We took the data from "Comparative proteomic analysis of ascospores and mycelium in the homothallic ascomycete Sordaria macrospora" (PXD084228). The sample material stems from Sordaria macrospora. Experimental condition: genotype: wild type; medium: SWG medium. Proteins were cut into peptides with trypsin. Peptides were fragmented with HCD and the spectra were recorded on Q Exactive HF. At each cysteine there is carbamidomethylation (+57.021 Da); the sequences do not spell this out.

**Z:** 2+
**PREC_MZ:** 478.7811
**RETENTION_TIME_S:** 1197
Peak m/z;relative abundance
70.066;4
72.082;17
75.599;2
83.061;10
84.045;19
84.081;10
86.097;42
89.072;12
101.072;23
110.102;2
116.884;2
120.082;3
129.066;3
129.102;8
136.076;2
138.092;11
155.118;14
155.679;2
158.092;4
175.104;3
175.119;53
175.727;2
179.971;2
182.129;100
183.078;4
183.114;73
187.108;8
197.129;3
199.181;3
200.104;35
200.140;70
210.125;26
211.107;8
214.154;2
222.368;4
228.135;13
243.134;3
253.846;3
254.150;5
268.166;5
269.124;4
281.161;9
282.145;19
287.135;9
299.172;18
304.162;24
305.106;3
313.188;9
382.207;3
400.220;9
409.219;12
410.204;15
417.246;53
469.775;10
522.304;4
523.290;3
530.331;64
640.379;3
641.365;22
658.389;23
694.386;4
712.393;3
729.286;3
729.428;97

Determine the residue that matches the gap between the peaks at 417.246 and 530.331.
Spacing 113.085 -> leucine or isoleucine (L/I), residue mass 113.084.

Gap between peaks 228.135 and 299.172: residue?
The match is alanine (A): gap 71.037, residue mass 71.037.

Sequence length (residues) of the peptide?
The peptide has 8 residues.

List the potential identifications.
QVAQIIER, secure

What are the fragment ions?
ion	m/z
y1 +R	175.119
y2 +E	304.162
y3 +I	417.246
y4 +I	530.331
y5 +Q	658.389
y6 +A	729.428
b2 +QV	228.135
b3 +A	299.172
y1-NH3	158.092
y2-NH3	287.135
y3-NH3	400.220
y5-H2O	640.379
y5-NH3	641.365
b2-H2O	210.125
b2-NH3	211.107
b3-H2O	281.161
b3-NH3	282.145
b4-H2O	409.219
b4-NH3	410.204
b5-H2O	522.304
b5-NH3	523.290
a1	101.072
a2	200.140
p-H2O^2	469.775
int AQ	200.104
int IE	243.134
int AQI	313.188
imm V	72.082
imm E-H2O	84.045
imm L/I	86.097

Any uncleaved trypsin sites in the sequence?
None.

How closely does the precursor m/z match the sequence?
Taking 478.7798 as the calculated m/z, the error equals +2.7 ppm.

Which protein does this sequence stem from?
Phosphoacetylglucosamine mutase (SMACR_05188, A0A8S8ZSI7), residues 534 to 541.

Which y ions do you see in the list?
y1, y2, y3, y4, y5 and y6.